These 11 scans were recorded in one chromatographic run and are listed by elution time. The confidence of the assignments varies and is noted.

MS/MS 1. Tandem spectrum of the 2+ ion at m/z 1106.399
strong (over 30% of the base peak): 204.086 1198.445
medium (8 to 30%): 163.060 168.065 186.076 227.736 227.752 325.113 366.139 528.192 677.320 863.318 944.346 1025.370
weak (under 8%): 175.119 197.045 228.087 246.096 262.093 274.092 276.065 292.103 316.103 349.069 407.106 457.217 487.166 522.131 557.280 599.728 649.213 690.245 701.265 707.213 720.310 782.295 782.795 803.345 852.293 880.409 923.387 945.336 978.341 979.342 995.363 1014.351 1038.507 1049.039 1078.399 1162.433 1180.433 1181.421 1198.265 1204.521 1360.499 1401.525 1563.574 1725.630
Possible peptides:
  C[Carbamidomethyl]DMDGQNR with an N-glycan of about 1216 Da, composition not settled, probability 90%
Ion assignments: 175.119 [y1]; 720.310 [y6]; 276.065 [b2]; 407.106 [b3]; 522.131 [b4]; 707.213 [b6]; 457.217 [y4-17]; 168.065 [ox HexNAc-2H2O]; 186.076 [ox HexNAc-H2O]; 204.086 [ox HexNAc]; 366.139 [ox HexHexNAc]; 528.192 [ox Hex2HexNAc]; 599.728 [Y1^2+]; 701.265 [Y2^2+]; 782.295 [Y3^2+]; 863.318 [Y4^2+]; 944.346 [Y5^2+]; 995.363 [Y0]; 1198.445 [Y1]; 1401.525 [Y2]; 1563.574 [Y3]; 1725.630 [Y4]; 782.795 [Y3^2+ M+1]

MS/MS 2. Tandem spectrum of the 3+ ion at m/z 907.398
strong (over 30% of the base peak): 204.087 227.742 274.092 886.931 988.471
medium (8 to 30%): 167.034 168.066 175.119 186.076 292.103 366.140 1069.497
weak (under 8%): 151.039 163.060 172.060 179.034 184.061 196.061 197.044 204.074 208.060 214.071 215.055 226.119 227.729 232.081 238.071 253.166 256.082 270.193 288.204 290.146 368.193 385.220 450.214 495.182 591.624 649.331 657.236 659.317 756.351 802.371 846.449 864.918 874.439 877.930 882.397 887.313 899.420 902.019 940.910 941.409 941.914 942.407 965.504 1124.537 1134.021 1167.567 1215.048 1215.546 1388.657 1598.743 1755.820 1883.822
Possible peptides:
  IRDYTPQPPASQEDR, carrying O-linked sugar of composition HexNAc1Hex1NeuAc2 (+947.323 Da) at an undetermined site, probability 90%
Ion assignments: 175.119 [y1]; 290.146 [y2]; 802.371 [y7]; 899.420 [y8]; 450.214 [y8^2+]; 1124.537 [y10]; 1388.657 [y12]; 270.193 [b2]; 385.220 [b3]; 649.331 [b5]; 874.439 [b7]; 1598.743 [b14]; 882.397 [y8-17]; 253.166 [b2-17]; 368.193 [b3-17]; 846.449 [a7]; 168.066 [ox HexNAc-2H2O]; 186.076 [ox HexNAc-H2O]; 204.087 [ox HexNAc]; 274.092 [ox NeuAc-H2O]; 292.103 [ox NeuAc]; 366.140 [ox HexHexNAc]; 591.624 [Y0^3+]; 657.236 [ox HexHexNAcNeuAc]; 659.317 [Y1^3+]; 886.931 [Y0^2+]; 988.471 [Y1^2+]; 226.119 [int PQ]

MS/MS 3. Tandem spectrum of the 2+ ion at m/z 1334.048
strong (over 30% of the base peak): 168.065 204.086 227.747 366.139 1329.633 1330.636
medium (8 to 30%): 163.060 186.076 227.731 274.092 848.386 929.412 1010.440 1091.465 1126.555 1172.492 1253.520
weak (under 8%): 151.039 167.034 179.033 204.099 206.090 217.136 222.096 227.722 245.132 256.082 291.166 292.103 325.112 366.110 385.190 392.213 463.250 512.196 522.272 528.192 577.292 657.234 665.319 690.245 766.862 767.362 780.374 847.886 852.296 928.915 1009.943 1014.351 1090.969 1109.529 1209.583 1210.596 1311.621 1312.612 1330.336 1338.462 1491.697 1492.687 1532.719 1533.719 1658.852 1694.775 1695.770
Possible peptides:
  MLSAFNATSGK plus an N-glycan near 1541 Da; its composition is open, probability 90%
Ion assignments: 291.166 [y3]; 392.213 [y4]; 463.250 [y5]; 577.292 [y6]; 245.132 [b2]; 385.190 [b4-18]; 217.136 [a2]; 168.065 [ox HexNAc-2H2O]; 186.076 [ox HexNAc-H2O]; 204.086 [ox HexNAc]; 366.139 [ox HexHexNAc]; 528.192 [ox Hex2HexNAc]; 665.319 [Y1^2+]; 766.862 [Y2^2+]; 847.886 [Y3^2+]; 928.915 [Y4^2+]; 1009.943 [Y5^2+]; 1126.555 [Y0]; 1329.633 [Y1]; 1532.719 [Y2]; 1694.775 [Y3]; 767.362 [Y2^2+ M+1]; 848.386 [Y3^2+ M+1]; 1330.636 [Y1 M+1]; 1695.770 [Y3 M+1]

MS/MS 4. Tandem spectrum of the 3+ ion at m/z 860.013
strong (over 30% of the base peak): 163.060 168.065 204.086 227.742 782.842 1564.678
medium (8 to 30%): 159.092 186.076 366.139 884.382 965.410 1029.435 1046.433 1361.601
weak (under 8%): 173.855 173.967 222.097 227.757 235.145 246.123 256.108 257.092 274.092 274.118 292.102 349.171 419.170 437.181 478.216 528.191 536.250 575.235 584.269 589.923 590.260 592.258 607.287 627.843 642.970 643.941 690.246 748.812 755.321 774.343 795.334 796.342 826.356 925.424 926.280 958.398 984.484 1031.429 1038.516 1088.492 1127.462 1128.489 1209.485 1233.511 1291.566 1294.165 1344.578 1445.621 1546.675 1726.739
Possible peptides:
  WSYVAYNESDK carrying about 1216 Da of N-glycan of unsettled composition, probability 90%
Ion assignments: 349.171 [y3]; 478.216 [y4]; 592.258 [y5]; 755.321 [y6]; 826.356 [y7]; 925.424 [y8]; 1088.492 [y9]; 274.118 [b2]; 437.181 [b3]; 536.250 [b4]; 607.287 [b5]; 575.235 [y5-17]; 256.108 [b2-18]; 419.170 [b3-18]; 246.123 [a2]; 168.065 [ox HexNAc-2H2O]; 186.076 [ox HexNAc-H2O]; 204.086 [ox HexNAc]; 366.139 [ox HexHexNAc]; 528.191 [ox Hex2HexNAc]; 589.923 [Y2^3+]; 643.941 [Y3^3+]; 782.842 [Y1^2+]; 965.410 [Y3^2+]; 1046.433 [Y4^2+]; 1127.462 [Y5^2+]; 1361.601 [Y0]; 1564.678 [Y1]; 159.092 [imm. W]; 590.260 [Y2^3+ M+1]

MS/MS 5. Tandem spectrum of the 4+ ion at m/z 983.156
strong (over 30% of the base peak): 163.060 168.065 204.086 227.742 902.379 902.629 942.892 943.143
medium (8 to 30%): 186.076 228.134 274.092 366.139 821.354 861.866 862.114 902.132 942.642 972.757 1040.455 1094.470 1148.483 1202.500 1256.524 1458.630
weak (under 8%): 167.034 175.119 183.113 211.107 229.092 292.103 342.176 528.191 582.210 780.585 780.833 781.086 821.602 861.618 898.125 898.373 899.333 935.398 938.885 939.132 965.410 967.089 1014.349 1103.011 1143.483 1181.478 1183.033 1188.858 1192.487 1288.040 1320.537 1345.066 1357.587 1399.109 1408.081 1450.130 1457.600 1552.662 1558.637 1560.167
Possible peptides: unknown

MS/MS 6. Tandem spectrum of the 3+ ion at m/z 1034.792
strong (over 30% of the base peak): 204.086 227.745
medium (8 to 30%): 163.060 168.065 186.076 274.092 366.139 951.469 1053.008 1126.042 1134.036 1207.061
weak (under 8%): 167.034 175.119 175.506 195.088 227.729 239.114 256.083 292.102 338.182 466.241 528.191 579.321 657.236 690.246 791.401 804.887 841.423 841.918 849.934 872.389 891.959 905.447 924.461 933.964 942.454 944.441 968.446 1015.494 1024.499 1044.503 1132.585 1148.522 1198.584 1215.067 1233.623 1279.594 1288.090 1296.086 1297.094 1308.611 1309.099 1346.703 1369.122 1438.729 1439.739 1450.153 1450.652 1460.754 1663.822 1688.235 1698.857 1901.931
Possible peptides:
  THNLTNLNPDLQYR, glycosylated (about 1404 Da of glycan, composition uncertain), probability 90%
Ion assignments: 175.119 [y1]; 338.182 [y2]; 579.321 [y4]; 791.401 [y6]; 905.447 [y7]; 1346.703 [y11]; 1460.754 [y12]; 239.114 [b2]; 466.241 [b4]; 1233.623 [b11]; 168.065 [ox HexNAc-2H2O]; 186.076 [ox HexNAc-H2O]; 204.086 [ox HexNAc]; 366.139 [ox HexHexNAc]; 528.191 [ox Hex2HexNAc]; 849.934 [Y0^2+]; 951.469 [Y1^2+]; 1024.499 [Y1+Fuc^2+]; 1053.008 [Y2^2+]; 1126.042 [Y2+Fuc^2+]; 1134.036 [Y3^2+]; 1215.067 [Y4^2+]; 1296.086 [Y5^2+]; 1698.857 [Y0]; 1901.931 [Y1]

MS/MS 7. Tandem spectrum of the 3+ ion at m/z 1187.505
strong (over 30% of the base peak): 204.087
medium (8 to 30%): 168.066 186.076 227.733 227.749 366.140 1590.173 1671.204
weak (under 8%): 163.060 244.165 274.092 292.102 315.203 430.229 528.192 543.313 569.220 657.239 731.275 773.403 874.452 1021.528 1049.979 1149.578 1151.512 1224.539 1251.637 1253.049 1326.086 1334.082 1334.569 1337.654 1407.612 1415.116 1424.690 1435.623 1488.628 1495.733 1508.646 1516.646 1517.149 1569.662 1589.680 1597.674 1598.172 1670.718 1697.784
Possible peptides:
  GTNESDASSTQFTTEIDAPK carrying about 1461 Da of N-glycan of unsettled composition, taking the precursor as the M+1 isotope peak, probability 90%
Ion assignments: 244.165 [y2]; 315.203 [y3]; 430.229 [y4]; 543.313 [y5]; 773.403 [y7]; 874.452 [y8]; 1021.528 [y9]; 1149.578 [y10]; 1337.654 [y12]; 1424.690 [y13]; 1495.733 [y14]; 1697.784 [y16]; 168.066 [ox HexNAc-2H2O]; 186.076 [ox HexNAc-H2O]; 204.087 [ox HexNAc]; 366.140 [ox HexHexNAc]; 528.192 [ox Hex2HexNAc]; 1049.979 [Y0^2+]; 1151.512 [Y1^2+]; 1253.049 [Y2^2+]; 1334.082 [Y3^2+]; 1415.116 [Y4^2+]

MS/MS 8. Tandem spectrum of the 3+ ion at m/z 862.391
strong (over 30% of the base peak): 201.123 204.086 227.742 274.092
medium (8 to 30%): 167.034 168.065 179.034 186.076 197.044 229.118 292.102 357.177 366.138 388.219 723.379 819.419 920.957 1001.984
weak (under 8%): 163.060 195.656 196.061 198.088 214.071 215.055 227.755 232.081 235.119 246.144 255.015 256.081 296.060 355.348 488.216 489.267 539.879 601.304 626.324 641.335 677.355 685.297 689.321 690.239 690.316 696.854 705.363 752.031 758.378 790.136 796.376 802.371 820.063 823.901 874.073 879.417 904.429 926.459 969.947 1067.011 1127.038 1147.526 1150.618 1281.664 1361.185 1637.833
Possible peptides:
  DIQMGSAVLPHTPGSK plus O-linked sugar of composition HexNAc1Hex1NeuAc2 (+947.323 Da), site not determined, probability 90%
Ion assignments: 388.219 [y4]; 489.267 [y5]; 626.324 [y6]; 723.379 [y7]; 1150.618 [y12]; 1281.664 [y13]; 641.335 [y13^2+]; 705.363 [y14^2+]; 229.118 [b2]; 357.177 [b3]; 488.216 [b4]; 802.371 [b8]; 696.854 [y14-17^2+]; 685.297 [b7-18]; 201.123 [a2]; 168.065 [ox HexNAc-2H2O]; 186.076 [ox HexNAc-H2O]; 204.086 [ox HexNAc]; 274.092 [ox NeuAc-H2O]; 292.102 [ox NeuAc]; 366.138 [ox HexHexNAc]; 819.419 [Y0^2+]; 920.957 [Y1^2+]; 1637.833 [Y0]; 235.119 [int PH]

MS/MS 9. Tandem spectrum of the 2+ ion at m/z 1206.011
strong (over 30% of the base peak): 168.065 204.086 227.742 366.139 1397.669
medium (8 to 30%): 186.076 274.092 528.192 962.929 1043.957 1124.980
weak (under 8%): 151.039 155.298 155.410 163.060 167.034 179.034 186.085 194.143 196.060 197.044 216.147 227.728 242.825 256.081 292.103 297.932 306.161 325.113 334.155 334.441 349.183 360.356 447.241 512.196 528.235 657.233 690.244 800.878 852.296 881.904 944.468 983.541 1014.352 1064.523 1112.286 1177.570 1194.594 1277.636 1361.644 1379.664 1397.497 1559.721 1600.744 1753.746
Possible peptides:
  FWLVEGNSSR plus an N-glycan near 1216 Da; its composition is open, probability 90%
Ion assignments: 349.183 [y3]; 334.155 [b2]; 447.241 [b3]; 306.161 [a2]; 168.065 [ox HexNAc-2H2O]; 186.076 [ox HexNAc-H2O]; 204.086 [ox HexNAc]; 366.139 [ox HexHexNAc]; 528.192 [ox Hex2HexNAc]; 800.878 [Y2^2+]; 881.904 [Y3^2+]; 962.929 [Y4^2+]; 1043.957 [Y5^2+]; 1194.594 [Y0]; 1397.669 [Y1]; 1600.744 [Y2]

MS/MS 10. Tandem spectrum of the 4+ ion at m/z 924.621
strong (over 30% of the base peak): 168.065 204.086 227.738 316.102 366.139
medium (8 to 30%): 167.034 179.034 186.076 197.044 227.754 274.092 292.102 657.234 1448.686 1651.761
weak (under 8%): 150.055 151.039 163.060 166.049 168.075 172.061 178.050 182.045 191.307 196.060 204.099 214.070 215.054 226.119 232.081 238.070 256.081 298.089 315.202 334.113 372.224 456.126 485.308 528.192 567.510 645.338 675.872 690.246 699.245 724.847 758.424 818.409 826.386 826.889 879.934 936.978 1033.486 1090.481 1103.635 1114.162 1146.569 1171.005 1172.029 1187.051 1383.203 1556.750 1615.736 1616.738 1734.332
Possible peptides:
  N[Glycan:HexNAc5Hex4NeuAc2]STLC[Carbamidomethyl]DLC[Carbamidomethyl]IGPAK as its M+1 isotope, probability 90%
Mods: an N-glycan of composition HexNAc5Hex4NeuAc2 on N1, carbamidomethylation on C5 and carbamidomethylation on C8; Formula: C145H240N24O82S2; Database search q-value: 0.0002
Ion assignments: 315.202 [y3]; 372.224 [y4]; 485.308 [y5]; 645.338 [y6]; 758.424 [y7]; 1033.486 [y9]; 1146.569 [y10]; 168.065 [ox HexNAc-2H2O]; 186.076 [ox HexNAc-H2O]; 204.086 [ox HexNAc]; 274.092 [ox NeuAc-H2O]; 292.102 [ox NeuAc]; 366.139 [ox HexHexNAc]; 528.192 [ox Hex2HexNAc]; 657.234 [ox HexHexNAcNeuAc]; 724.847 [Y0^2+]; 826.386 [Y1^2+]; 1171.005 [Y5^2+]; 1448.686 [Y0]; 1651.761 [Y1]; 226.119 [int GPA]; 826.889 [Y1^2+ M+1]

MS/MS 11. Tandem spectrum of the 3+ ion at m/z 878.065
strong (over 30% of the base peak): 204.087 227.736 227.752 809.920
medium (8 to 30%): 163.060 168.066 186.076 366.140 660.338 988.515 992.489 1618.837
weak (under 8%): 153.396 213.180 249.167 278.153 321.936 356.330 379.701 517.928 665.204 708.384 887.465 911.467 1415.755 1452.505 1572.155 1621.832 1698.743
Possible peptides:
  LSN[Glycan:HexNAc2Hex5]ITNIGPLDMK, probability 90%
Mods: an N-glycan of composition HexNAc2Hex5 on N3; Formula: C107H182N18O55S; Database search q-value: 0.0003
Ion assignments: 278.153 [y2]; 660.338 [y6]; 887.465 [y8]; 988.515 [y9]; 168.066 [ox HexNAc-2H2O]; 186.076 [ox HexNAc-H2O]; 204.087 [ox HexNAc]; 366.140 [ox HexHexNAc]; 708.384 [Y0^2+]; 809.920 [Y1^2+]; 911.467 [Y2^2+]; 992.489 [Y3^2+]; 1415.755 [Y0]; 1618.837 [Y1]

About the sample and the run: Proteolysis: trypsin. Tandem mass spectra were obtained by HCD.